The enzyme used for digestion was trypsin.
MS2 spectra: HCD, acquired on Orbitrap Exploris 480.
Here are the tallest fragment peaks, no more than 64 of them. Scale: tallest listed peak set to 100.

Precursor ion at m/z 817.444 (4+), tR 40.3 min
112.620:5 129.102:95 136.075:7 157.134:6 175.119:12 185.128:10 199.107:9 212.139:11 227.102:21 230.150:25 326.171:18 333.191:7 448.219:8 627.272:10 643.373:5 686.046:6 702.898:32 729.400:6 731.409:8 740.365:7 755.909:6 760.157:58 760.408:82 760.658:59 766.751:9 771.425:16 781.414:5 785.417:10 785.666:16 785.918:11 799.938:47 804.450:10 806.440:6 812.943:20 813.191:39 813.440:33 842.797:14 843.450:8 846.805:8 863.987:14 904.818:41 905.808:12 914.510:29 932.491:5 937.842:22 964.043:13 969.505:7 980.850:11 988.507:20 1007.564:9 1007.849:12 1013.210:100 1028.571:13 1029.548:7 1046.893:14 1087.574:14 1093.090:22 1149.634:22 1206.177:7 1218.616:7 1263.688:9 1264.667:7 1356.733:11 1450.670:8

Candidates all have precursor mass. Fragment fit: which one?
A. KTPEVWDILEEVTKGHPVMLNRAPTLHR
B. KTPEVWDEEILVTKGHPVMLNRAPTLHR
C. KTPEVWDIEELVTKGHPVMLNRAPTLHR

Result: A, KTPEVWDILEEVTKGHPVMLNRAPTLHR.

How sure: near certain, 99%
Fragment matches:
175.119 y1
199.107 int(TP)
212.139 b2-H2O
227.102 int(PE)
230.150 b2
326.171 int(PEV)
686.046 y18+++
702.898 y12++
740.365 int(PEVWDI)
760.157 y26++++
760.408 y26++++ iso1
760.658 y26++++ iso2
766.751 y20+++
771.425 y13++
785.417 y27++++
785.666 y27++++ iso1
785.918 y27++++ iso2
799.938 y14++
804.450 y21+++
812.943 precursor-H2O++++
813.191 precursor-NH3++++
813.440 precursor-NH3++++ iso1
842.797 y22+++
863.987 y15++
904.818 y23+++
914.510 y16++
937.842 y24+++
964.043 y17++
969.505 b8
980.850 y25+++
1013.210 y26+++
1028.571 y18++
1046.893 y27+++
1093.090 y19++
1149.634 y20++
1206.177 y21++
1263.688 y22++
1356.733 y23++
Probable second peptide in the scan: IACEMVEQGLIDWK/2 at m/z 817.90, with b2 185.128, y2 333.191, y3 448.219, y6 731.409, y8 988.507, y9 1087.574, y10 1218.616, y12 1450.670